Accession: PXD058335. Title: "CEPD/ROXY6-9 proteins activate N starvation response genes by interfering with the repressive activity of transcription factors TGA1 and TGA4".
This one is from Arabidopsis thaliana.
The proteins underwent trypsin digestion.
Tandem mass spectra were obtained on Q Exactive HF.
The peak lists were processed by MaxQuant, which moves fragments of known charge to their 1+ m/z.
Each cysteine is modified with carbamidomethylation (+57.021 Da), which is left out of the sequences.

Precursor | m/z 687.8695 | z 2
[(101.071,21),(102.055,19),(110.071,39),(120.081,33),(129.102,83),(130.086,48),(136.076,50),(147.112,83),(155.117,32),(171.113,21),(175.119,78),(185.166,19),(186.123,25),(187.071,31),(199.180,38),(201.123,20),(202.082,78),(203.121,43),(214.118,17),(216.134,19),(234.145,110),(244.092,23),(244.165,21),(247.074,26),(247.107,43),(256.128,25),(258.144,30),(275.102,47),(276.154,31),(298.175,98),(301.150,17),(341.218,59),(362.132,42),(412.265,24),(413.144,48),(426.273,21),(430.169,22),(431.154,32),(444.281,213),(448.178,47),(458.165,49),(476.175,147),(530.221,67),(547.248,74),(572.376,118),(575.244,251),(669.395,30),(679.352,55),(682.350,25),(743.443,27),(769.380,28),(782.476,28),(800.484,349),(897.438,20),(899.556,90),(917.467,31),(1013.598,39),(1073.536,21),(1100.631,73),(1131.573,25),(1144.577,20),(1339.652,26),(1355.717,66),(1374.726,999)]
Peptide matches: {"[Gln->pyro-Glu]-QYSNVLDKPLSK": 0.99}
PTMs: cyclisation to pyroglutamate on the N-terminus
Formula: C62H99N15O20
Calculated monoisotopic mass: 1373.7191 Da
Precursor mass error: +3.9 ppm
Backbone bonds with an ion: 8 of 11
From protein: Trafficking protein particle complex subunit (TRAPPC5, Q9FGU1)
Precursor neutral mass: 1373.724 Da
Order taken from the database: Q1-Y2, L6-D7, P9-L10
Assignments:
101.071,imm. Q
129.102,y1-H2O
130.086,y1-NH3
136.076,imm. Y
147.112,y1
186.123,internal NV-CO
201.123,internal LS
202.082,internal SN
214.118,internal NV
216.134,y2-H2O
234.145,y2
247.107,a2
275.102,b2
298.175,internal PLS
301.150,internal SNV
362.132,b3
426.273,y4-H2O
444.281,y4
458.165,b4-H2O
476.175,b4
547.248,a5
572.376,y5
575.244,b5
669.395,y6-H2O
679.352,parent-NH3++
782.476,y7-H2O
800.484,y7
899.556,y8
1013.598,y9
1100.631,y10
1374.726,parent